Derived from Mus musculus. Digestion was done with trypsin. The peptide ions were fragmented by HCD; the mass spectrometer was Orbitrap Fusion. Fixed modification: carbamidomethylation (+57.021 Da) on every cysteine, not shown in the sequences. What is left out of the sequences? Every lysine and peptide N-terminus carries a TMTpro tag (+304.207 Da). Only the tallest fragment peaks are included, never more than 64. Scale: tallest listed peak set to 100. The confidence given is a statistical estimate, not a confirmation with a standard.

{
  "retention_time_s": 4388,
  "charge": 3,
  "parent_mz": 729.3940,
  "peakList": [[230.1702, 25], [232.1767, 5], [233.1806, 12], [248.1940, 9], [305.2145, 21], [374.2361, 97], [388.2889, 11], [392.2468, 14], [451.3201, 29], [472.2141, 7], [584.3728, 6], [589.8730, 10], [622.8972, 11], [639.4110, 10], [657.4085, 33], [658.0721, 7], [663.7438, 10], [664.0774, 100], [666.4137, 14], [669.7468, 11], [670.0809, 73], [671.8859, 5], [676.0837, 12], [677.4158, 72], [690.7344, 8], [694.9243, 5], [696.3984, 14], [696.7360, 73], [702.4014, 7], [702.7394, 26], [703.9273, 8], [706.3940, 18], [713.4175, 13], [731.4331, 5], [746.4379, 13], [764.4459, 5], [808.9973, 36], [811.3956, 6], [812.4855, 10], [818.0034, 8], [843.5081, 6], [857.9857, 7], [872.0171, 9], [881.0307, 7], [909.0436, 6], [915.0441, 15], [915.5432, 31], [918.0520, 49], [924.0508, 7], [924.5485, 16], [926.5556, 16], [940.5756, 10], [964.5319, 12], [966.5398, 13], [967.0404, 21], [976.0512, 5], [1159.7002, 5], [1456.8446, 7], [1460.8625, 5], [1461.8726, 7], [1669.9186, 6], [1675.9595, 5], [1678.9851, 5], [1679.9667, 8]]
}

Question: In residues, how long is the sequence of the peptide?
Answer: Residues: 10.

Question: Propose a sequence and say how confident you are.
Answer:
* S(ph)PIEVKS(ph)PEK | almost certain, 99%

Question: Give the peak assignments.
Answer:
| m/z | ion |
|---|---|
| 305.2145 | tag ion |
| 451.3201 | y1 |
| 472.2141 | b1 |
| 584.3728 | b3-H3PO4 |
| 589.8730 | y5-H3PO4(2+) |
| 622.8972 | b6-H3PO4(2+) |
| 639.4110 | y6-H3PO4(2+) |
| 671.8859 | b6(2+) |
| 677.4158 | y3 |
| 696.7360 | precursor-H3PO4(3+) |
| 703.9273 | y7-H3PO4(2+) |
| 706.3940 | b7-H3PO4(2+) |
| 713.4175 | b4-H3PO4 |
| 746.4379 | y4-H3PO4 |
| 808.9973 | y9-H3PO4(2+) |
| 811.3956 | b4 |
| 812.4855 | b5-H3PO4 |
| 857.9857 | y9(2+) |

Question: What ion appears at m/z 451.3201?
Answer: Peak at m/z 451.3201, assigned y1: the last residue (K), charge 1+.

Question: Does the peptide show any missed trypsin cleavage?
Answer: 1, namely after K6.

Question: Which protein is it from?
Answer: Neurofilament heavy polypeptide (Nefh, P19246), residues 763 to 772.